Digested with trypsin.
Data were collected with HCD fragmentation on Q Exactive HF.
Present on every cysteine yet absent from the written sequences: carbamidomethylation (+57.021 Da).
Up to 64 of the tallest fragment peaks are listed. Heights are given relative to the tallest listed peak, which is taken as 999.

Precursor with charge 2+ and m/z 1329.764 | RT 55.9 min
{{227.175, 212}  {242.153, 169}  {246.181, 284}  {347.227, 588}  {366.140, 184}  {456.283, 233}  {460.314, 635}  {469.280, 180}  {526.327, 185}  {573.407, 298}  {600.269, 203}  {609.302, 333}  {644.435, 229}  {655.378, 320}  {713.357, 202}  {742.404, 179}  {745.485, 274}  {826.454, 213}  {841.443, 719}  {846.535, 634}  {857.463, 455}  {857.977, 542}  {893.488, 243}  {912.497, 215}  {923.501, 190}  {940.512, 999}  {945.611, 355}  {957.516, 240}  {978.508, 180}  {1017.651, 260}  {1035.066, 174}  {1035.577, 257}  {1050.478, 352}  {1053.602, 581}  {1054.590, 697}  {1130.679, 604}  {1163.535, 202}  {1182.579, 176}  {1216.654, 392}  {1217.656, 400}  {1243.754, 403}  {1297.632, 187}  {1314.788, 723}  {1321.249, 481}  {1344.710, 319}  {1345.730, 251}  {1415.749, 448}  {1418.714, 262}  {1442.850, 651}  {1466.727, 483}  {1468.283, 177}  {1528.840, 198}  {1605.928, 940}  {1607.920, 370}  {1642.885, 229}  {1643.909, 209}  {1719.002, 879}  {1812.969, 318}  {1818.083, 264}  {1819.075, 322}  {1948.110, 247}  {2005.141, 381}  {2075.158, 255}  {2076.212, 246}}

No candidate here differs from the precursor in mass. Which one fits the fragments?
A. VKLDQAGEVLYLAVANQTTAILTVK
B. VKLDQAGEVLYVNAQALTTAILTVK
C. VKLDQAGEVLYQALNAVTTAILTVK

Option C, VKLDQAGEVLYQALNAVTTAILTVK. Matching b and y ions: 20 for A, 20 for B and 29 for C.

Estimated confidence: 99%
Peak annotations: {"246.181": "y2", "347.227": "y3", "460.314": "y4", "573.407": "y5", "644.435": "y6", "745.485": "y7", "846.535": "y8", "945.611": "y9", "1130.679": "y11", "1243.754": "y12", "1314.788": "y13", "1442.850": "y14", "1605.928": "y15", "1719.002": "y16", "1818.083": "y17", "2075.158": "y20", "456.283": "b4", "655.378": "b6", "841.443": "b8", "940.512": "b9", "1053.602": "b10", "1216.654": "b11", "1344.710": "b12", "1415.749": "b13", "1528.840": "b14", "1642.885": "b15", "857.463": "b16 2+", "1812.969": "b17", "957.516": "b18 2+", "923.501": "b9-NH3", "1035.577": "b10-H2O", "1035.066": "b20-NH3 2+", "1321.249": "precursor-NH3 2+", "227.175": "internal IL", "1217.656": "b11 iso1", "1819.075": "y17 iso1"}